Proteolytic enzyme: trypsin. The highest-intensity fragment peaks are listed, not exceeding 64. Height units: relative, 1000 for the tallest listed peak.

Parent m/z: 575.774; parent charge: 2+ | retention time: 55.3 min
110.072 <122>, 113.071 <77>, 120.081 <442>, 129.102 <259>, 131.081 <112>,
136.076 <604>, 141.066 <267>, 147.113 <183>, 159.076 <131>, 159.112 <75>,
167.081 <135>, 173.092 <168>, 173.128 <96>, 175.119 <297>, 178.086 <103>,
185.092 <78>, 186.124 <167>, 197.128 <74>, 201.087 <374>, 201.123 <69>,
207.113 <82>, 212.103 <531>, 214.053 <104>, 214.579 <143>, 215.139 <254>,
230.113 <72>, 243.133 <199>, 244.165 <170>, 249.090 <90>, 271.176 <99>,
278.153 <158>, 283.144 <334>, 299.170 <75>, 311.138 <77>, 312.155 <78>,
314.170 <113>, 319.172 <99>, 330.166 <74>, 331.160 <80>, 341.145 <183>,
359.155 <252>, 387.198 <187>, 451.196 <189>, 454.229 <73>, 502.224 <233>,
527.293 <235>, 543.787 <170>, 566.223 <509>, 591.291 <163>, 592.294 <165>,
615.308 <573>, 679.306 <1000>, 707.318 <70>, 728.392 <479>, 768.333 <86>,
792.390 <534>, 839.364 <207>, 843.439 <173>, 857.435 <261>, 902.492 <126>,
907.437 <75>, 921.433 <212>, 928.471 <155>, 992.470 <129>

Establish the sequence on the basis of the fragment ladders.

The neutral mass calculated from the precursor m/z 575.774 and charge 2+ is 1149.533 Da.

y ladder, starting at 19.018 for water plus a proton, read from the C-terminus:
y1 175.119: +156.101 = R
y3 451.196: +276.077 = a gap, perhaps E + M(+15.99)
y4 566.223: +115.027 = D
y5 679.306: +113.083 = L/I
y6 792.390: +113.084 = L/I
y7 921.433: +129.043 = E
y8 992.470: +71.037 = A
The gap from the last y ion to the whole peptide (MH+) is 158.07, which corresponds to a gap, perhaps A + S, or G + T

Take a proton (1.007) as the start and read the b series from the N-terminus:
b2 159.076: +158.069 = a gap, perhaps A + S, or G + T
b3 230.113: +71.037 = A
b4 359.155: +129.042 = E

These steps get as far as <158.069>AELLD<276.077>R, leaving the gaps open. I and L are not distinguished.

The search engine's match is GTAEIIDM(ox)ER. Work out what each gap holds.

158.069 Da is GT, whose residues add up to 158.069.
276.077 Da is M(ox)E, whose residues add up to 276.078.
Total: 1149.534 Da calculated, 1149.533 Da from the precursor.

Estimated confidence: confident
Peak annotations: y1 = 175.119, y3 = 451.196, y4 = 566.223, y5 = 679.306, y6 = 792.390, y7 = 921.433, y8 = 992.470, b2 = 159.076, b3 = 230.113, b4 = 359.155, y3-CH4SO = 387.198, y4-CH4SO = 502.224, y5-CH4SO = 615.308, y6-CH4SO = 728.392, y7-CH4SO = 857.435, y8-CH4SO = 928.471, b2-H2O = 141.066, b3-H2O = 212.103, b4-H2O = 341.145, b5-H2O = 454.229, a2 = 131.081, a4 = 331.160, int AEI = 314.170